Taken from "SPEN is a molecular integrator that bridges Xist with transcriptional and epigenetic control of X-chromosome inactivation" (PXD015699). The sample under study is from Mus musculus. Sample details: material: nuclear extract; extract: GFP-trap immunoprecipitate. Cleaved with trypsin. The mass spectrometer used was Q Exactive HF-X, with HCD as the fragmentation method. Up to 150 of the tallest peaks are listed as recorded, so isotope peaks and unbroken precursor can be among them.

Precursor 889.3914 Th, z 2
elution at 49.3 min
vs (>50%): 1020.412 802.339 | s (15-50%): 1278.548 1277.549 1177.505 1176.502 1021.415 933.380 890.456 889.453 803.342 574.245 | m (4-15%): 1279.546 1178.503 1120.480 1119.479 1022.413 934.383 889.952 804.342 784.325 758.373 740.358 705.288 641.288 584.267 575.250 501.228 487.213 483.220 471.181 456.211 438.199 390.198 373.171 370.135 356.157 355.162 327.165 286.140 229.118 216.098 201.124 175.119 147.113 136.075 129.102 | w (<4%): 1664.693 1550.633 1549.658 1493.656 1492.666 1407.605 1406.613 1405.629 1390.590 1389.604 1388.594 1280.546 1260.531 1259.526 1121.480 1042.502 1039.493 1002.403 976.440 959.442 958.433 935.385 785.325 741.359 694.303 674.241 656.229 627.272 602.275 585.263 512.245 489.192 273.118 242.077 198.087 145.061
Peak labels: 129.102 y1-H2O, 145.061 internal-GS, 147.113 y1, 198.087 internal-SQ-H2O, 201.124 a2, 216.098 internal-SQ, 229.118 b2, 242.077 internal-SGN[-17.0265], 273.118 internal-GSQ, 286.140 b3, 355.162 b4-H2O, 373.171 b4, 483.220 b5-H2O, 487.213 y5, 501.228 b5, 574.245 y6, 575.250 y6 isotope, 584.267 b6-H2O, 602.275 b6, 641.288 b7-H2O, 694.303 y14-H2O(2+), 705.288 y7, 740.358 b8-H2O, 741.359 b8-H2O isotope, 758.373 b8, 784.325 y8-H2O, 785.325 y8-H2O isotope, 802.339 y8, 803.342 y8 isotope, 804.342 y8 2nd isotope, 933.380 y9, 934.383 y9 isotope, 935.385 y9 2nd isotope, 958.433 b10-H2O, 959.442 b10-H2O isotope, 976.440 b10, 1002.403 y10-H2O, 1020.412 y10, 1021.415 y10 isotope, 1022.413 y10 2nd isotope, 1119.479 y11, 1120.480 y11 isotope, 1121.480 y11 2nd isotope, 1176.502 y12, 1177.505 y12 isotope, 1178.503 y12 2nd isotope, 1277.549 y13, 1278.548 y13 isotope, 1279.546 y13 2nd isotope, 1280.546 y13 3rd isotope, 1549.658 y16, 1664.693 y17
First choice: LDGSQTGVSMPMSGN[-17.0265]GEK
How sure: 70%
Neutral mass: 1776.768 Da